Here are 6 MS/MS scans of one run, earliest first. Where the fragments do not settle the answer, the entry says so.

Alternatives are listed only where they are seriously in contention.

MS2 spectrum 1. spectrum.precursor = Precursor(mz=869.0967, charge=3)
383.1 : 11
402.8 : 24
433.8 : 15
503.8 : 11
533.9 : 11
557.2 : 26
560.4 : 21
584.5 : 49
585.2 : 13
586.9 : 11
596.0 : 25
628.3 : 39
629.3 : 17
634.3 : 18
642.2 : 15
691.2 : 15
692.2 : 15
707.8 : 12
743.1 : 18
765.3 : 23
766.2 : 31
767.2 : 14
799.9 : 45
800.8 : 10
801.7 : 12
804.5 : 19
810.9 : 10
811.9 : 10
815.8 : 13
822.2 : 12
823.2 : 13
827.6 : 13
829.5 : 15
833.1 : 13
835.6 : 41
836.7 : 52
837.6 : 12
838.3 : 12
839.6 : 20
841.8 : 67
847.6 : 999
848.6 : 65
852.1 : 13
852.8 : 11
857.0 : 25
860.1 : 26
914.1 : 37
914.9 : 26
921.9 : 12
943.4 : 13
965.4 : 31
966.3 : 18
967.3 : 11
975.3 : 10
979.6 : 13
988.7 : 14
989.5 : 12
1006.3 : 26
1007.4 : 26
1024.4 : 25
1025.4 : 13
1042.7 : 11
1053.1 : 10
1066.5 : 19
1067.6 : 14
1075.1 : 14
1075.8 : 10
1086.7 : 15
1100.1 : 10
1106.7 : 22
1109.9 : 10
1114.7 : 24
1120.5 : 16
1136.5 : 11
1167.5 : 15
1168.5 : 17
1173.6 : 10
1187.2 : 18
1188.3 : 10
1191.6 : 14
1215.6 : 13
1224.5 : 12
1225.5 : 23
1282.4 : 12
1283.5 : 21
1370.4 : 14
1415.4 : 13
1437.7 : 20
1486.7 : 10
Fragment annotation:
557.2 y5
628.3 y6
765.3 y7
965.4 y9
584.5 y11++
857.0 y16++
1006.3 b8
1024.4 b18++
847.6 y16-H2O++
629.3 y6 isotope
966.3 y9 isotope
Likeliest peptide: (tmt)-M(ox)ASVGLSDIAMDTTVTHATSHGR selected as M+2
Confidence in the match: 99%
Other possibilities: none in contention
From protein: Basement membrane-specific heparan sulfate proteoglycan core protein (HSPG2, P98160); Protein positions: 702-724; Measured neutral mass: 2604.268 Da (M+2 peak); Order not fixed by the main ion series: M1-S7, I9-D12, V15-T16, T19-R23

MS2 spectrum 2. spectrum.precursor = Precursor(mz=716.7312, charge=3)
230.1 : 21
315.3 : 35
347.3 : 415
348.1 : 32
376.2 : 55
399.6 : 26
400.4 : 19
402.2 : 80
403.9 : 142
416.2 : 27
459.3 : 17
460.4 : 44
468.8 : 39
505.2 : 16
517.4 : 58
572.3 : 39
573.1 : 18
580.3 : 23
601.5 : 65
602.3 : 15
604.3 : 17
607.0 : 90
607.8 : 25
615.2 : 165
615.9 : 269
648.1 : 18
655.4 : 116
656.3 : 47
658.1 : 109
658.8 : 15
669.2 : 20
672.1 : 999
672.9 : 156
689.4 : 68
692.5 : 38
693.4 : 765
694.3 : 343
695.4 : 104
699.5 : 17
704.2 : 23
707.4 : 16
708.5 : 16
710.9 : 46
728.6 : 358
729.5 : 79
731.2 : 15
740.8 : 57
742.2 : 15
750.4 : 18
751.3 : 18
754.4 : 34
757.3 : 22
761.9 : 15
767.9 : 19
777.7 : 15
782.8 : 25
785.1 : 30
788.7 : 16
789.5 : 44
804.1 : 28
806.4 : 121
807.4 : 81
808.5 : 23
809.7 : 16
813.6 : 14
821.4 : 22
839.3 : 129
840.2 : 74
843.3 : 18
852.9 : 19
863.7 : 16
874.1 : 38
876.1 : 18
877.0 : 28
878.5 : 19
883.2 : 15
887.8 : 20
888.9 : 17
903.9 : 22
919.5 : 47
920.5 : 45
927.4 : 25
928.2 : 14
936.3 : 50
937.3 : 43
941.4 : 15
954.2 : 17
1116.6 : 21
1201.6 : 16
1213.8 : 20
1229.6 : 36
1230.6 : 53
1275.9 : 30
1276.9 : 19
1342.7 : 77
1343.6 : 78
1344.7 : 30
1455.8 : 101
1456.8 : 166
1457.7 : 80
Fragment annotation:
376.2 y1
580.3 y3
693.4 y4
347.3 y4++
806.4 y5
403.9 y5++
919.5 y6
607.0 y9++
655.4 y10++
874.1 y15++
402.2 b2
572.3 b4
669.2 b5
839.3 b7
936.3 b8
468.8 b8++
517.4 b9++
1229.6 b11
615.2 b11++
1342.7 b12
672.1 b12++
1455.8 b13
728.6 b13++
785.1 b14++
821.4 b7-H2O
754.4 a6
573.1 b4 isotope
694.3 y4 isotope
807.4 y5 isotope
840.2 b7 isotope
1343.6 b12 isotope
Likeliest peptide: (tmt)-GDP(ox)GPP(ox)GPPPVILP(ox)GM(ox)K(tmt)
Confidence in the match: 70%
Other possibilities: none in contention
Measured neutral mass: 2147.172 Da

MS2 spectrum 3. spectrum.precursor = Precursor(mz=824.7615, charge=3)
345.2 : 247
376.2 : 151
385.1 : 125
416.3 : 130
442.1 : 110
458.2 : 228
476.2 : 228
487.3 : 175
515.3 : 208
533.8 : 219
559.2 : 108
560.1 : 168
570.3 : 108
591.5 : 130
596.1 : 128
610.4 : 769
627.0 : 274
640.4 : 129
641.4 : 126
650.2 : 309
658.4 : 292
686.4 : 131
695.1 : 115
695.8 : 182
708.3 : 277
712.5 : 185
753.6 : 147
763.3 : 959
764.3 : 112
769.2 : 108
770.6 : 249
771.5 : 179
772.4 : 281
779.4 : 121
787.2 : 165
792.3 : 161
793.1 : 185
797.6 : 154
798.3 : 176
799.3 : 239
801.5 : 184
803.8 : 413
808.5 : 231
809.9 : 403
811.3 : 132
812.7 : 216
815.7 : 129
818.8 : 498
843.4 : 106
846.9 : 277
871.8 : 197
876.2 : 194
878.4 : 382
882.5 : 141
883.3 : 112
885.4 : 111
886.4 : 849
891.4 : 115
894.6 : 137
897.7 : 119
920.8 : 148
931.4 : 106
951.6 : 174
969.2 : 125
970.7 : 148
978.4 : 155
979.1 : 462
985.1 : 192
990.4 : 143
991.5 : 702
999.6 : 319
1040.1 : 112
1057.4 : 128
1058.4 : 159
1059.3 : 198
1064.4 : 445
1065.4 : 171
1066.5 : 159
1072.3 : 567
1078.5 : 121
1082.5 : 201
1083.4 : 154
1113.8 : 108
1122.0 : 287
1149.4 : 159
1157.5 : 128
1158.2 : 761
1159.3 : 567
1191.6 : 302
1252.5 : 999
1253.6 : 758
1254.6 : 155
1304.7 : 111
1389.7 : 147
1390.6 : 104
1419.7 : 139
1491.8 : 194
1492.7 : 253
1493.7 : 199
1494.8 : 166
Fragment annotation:
695.8 y12++
1064.4 y21++
345.2 b1
570.3 b4
712.5 b6
882.5 b8
1082.5 b10
610.4 b11++
1078.5 b19++
978.4 b17++ or y19-H2O++
818.8 precursor-H2O+++
1083.4 b10 isotope
Likeliest peptide: (tmt)-DPGAAAGLSLHPTYFN(deam)LAEAAR
Confidence in the match: 80%
Other possibilities: (tmt)-DPGAAAGLSLHPTYFNLAEAAR(cit) (confidence 5%)
From protein: Laminin subunit alpha-3 (LAMA3, Q16787); Protein positions: 38-59; Measured neutral mass: 2471.263 Da

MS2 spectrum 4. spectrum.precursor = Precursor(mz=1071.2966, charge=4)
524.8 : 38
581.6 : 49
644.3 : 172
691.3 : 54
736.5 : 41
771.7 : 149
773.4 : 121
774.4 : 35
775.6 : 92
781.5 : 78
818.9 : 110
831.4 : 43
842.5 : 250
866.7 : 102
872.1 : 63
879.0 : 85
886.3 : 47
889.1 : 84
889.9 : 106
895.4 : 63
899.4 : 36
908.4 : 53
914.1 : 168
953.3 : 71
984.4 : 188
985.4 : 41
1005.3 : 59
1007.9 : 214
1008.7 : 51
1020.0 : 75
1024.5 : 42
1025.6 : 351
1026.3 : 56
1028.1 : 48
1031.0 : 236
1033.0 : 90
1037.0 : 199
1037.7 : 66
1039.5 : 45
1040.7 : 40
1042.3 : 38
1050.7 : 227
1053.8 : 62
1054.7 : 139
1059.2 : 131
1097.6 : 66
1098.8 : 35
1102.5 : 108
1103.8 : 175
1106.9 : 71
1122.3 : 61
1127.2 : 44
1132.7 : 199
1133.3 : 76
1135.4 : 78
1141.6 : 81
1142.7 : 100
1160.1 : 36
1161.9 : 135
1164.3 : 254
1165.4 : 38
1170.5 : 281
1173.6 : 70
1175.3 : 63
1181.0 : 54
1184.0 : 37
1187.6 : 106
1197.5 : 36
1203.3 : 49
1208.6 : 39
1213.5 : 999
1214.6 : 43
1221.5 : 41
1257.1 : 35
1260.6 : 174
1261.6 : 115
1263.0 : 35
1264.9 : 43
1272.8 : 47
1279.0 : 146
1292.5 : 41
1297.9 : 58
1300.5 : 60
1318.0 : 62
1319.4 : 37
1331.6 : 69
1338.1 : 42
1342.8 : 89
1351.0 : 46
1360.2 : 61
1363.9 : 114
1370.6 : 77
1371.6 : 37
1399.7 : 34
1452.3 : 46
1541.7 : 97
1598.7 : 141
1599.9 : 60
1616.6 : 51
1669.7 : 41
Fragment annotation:
644.3 y5
773.4 y6
886.3 y7
1102.5 y9
1173.6 y10
1260.6 y11
1331.6 y12
1541.7 y14
771.7 y14++
1598.7 y15
1669.7 y16
879.0 y17++
1039.5 y20++
1187.6 y34+++
1025.6 b16++
818.9 b20+++
842.5 b21+++
1370.6 b24++
984.4 b26+++
1007.9 b27+++
1037.0 b28+++
1103.8 b30+++
1132.7 b31+++
1170.5 b32+++
1213.5 b33+++
1059.2 y21-H2O++
774.4 y6 isotope
1261.6 y11 isotope
Likeliest peptide: (tmt)-LSYEIPTEEGGDRYPLPGHLASAGPLASAESLEPVSWR selected as M+1
Confidence in the match: 90%
Other possibilities: none in contention
From protein: Tensin-2 (TNS2, Q63HR2); Protein positions: 844-881; Measured neutral mass: 4281.157 Da (M+1 peak); Order not fixed by the main ion series: L1-E4, I5-L16, P17-G18, H19-L20, P25-L26, P34-R38

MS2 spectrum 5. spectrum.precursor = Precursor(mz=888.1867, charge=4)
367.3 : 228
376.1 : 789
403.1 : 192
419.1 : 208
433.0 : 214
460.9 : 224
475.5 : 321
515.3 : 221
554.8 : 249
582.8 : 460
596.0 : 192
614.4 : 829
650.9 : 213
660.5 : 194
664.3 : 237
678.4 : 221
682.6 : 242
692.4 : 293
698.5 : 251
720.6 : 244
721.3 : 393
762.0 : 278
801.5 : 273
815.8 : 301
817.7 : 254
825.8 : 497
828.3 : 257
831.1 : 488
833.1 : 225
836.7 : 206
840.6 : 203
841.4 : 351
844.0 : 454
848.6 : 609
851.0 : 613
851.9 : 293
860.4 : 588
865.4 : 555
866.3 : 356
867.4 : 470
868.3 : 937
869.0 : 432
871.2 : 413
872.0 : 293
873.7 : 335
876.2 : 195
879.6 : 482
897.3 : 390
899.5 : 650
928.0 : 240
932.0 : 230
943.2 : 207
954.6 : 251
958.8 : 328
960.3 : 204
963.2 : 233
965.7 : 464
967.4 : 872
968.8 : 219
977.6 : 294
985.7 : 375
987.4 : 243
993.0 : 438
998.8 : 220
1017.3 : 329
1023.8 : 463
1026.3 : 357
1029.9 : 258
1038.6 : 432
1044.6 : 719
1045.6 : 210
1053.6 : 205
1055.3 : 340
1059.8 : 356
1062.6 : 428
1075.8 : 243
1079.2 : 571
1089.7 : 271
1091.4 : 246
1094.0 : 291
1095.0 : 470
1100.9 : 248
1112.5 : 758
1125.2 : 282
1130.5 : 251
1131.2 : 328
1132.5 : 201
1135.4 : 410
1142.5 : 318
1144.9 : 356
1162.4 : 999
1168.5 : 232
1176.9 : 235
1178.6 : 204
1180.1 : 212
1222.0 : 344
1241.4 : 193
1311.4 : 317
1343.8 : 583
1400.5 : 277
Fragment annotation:
419.1 y3
1400.5 y11
851.0 y14++
1055.3 y17++
1222.0 y20++
433.0 b6++
582.8 b10++
664.3 b11++
831.1 b21+++
1178.6 y9-H2O
1089.7 b9-H2O
Likeliest peptide: (tmt)-LITHGLGGEGYLNFM(ox)GNEFGHPEWLDFPR selected as M+1
Confidence in the match: 45%
Other possibilities: (tmt)-LITHGLGGEGYLN(deam)FM(ox)GNEFGHPEWLDFPR (confidence 35%)
Measured neutral mass: 3548.718 Da (M+1 peak)

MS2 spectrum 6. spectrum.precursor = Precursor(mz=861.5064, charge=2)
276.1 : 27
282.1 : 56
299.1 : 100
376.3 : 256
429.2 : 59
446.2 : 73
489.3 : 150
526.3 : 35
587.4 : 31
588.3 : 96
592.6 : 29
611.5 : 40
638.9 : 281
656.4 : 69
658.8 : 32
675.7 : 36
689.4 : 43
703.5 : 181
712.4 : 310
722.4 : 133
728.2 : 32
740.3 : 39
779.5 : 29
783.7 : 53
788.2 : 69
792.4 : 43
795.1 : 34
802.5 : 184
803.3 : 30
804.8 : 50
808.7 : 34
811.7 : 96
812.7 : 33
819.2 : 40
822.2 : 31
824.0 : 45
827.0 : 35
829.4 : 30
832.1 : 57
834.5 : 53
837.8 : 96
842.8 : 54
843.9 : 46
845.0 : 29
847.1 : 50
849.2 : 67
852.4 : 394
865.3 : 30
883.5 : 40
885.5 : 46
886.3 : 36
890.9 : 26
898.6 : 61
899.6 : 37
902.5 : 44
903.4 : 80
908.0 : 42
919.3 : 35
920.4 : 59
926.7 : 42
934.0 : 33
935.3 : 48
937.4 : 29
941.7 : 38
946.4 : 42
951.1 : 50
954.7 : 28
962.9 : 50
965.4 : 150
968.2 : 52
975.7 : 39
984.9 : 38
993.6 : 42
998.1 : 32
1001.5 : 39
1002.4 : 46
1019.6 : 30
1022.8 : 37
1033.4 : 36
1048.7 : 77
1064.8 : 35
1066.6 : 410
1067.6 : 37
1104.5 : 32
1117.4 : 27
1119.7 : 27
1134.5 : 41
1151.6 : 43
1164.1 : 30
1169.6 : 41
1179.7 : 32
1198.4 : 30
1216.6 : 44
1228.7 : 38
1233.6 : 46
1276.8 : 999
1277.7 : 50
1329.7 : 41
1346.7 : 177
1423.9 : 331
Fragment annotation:
376.3 y1
489.3 y2
588.3 y3
703.5 y4
802.5 y5
965.4 y6
1066.6 y7
1179.7 y8
1276.8 y9
638.9 y9++
1423.9 y10
712.4 y10++
299.1 b3
446.2 b4
656.4 b6
920.4 b8
1019.6 b9
1134.5 b10
1233.6 b11
1346.7 b12
282.1 b3-NH3
429.2 b4-NH3
526.3 b5-NH3
740.3 b7-NH3
903.4 b8-NH3
1001.5 b9-H2O
1002.4 b9-NH3
1117.4 b10-NH3
1216.6 b11-NH3
1329.7 b12-NH3
852.4 precursor-H2O++
1067.6 y7 isotope
1277.7 y9 isotope
Likeliest peptide: QGIFPITYVDVIK(tmt)
Confidence in the match: 99%
Other possibilities: none in contention
From protein: Sorbin and SH3 domain-containing protein 1 (SORBS1, Q9BX66); Protein positions: 915-927; Measured neutral mass: 1720.998 Da; Order not fixed by the main ion series: Q1-I3

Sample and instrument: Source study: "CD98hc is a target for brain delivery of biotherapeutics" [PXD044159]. Biological source: Homo sapiens. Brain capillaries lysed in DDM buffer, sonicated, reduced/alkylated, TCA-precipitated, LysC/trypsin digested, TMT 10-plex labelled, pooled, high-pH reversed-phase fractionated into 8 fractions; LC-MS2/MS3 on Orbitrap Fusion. enzyme=trypsin. MS instrument: Orbitrap Fusion | fragmentation: CID. The fragment scans are low resolution (about ±0.5 m/z).